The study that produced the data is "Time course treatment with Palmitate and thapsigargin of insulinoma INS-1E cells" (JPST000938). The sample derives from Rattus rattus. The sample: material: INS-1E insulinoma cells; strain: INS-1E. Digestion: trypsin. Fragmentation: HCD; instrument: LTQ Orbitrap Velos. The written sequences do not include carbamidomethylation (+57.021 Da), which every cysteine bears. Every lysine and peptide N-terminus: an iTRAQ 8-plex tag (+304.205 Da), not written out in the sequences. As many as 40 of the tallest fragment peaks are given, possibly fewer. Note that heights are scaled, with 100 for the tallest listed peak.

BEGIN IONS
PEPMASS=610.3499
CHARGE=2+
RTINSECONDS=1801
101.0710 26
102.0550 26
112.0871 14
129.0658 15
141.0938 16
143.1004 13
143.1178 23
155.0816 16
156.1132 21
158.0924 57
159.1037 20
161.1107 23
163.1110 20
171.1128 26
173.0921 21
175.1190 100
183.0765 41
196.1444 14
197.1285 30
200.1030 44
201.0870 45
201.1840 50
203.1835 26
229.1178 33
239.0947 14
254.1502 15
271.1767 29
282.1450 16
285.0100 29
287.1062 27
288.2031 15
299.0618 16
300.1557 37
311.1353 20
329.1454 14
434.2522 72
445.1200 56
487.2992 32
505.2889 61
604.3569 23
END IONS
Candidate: EAVEAQIR (prob. 0.99)
Modifications: only the fixed ones
Share of listed intensity explained: 44%
Backbone bonds with an ion: 6 of 7
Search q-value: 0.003
Protein: Lipopolysaccharide-responsive and beige-like anchor protein (Lrba, A0A0G2JYR4)
Precursor neutral mass: 1218.685 Da
Peak identities: 101.0710 -> Imm-Q, 102.0550 -> Imm-E, 112.0871 -> Imm-R-NH3, 158.0924 -> y1-NH3, 175.1190 -> y1, 271.1767 -> y2-NH3, 288.2031 -> y2, 300.1557 -> y5-NH3 2+, 311.1353 -> internal-EAQ-H2O, 329.1454 -> internal-EAQ, 434.2522 -> b1, 487.2992 -> y4, 505.2889 -> b2, 604.3569 -> b3